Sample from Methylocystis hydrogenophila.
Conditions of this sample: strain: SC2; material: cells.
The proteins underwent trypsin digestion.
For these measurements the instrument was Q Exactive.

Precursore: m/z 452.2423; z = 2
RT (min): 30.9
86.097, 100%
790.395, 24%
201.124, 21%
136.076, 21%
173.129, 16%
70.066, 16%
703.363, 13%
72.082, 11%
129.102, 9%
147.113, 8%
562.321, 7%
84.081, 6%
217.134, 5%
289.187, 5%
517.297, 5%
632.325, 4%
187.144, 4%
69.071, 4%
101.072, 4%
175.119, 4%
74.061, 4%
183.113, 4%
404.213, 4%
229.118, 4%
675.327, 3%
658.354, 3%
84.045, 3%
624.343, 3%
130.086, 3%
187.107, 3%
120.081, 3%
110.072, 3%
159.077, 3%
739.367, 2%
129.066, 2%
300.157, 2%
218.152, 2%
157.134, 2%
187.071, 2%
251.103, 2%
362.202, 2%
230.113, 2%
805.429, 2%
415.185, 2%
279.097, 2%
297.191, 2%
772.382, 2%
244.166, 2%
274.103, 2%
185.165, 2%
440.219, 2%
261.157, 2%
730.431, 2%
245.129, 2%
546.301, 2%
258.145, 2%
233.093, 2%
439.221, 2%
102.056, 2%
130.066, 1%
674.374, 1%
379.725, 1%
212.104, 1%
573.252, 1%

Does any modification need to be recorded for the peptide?
Nope.

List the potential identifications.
{"ISADIDAAK": 0.99}

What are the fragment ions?
86.097 = L/I immonium, 790.395 = y8, 201.124 = b2, 173.129 = a2, 703.363 = y7, 129.102 = y1-H2O, 147.113 = y1, 84.081 = K-NH3 immonium, 289.187 = y3, 517.297 = y5, 632.325 = y6, 183.113 = b2-H2O, 404.213 = y4, 229.118 = internal-DI, 130.086 = y1-NH3, 159.077 = internal-SA, 739.367 = b8-H2O, 300.157 = internal-ADI, 218.152 = y2, 187.071 = internal-AD, 415.185 = internal-ADID, 772.382 = y8-H2O, 244.166 = a3, 274.103 = internal-SAD

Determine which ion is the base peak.
At m/z 86.097 the ion is L/I immonium, which denotes the immonium ion of leucine or isoleucine.

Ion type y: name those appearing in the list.
y1, y2, y3, y4, y5, y6, y7 and y8.

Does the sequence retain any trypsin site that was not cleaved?
Missed cleavages: none.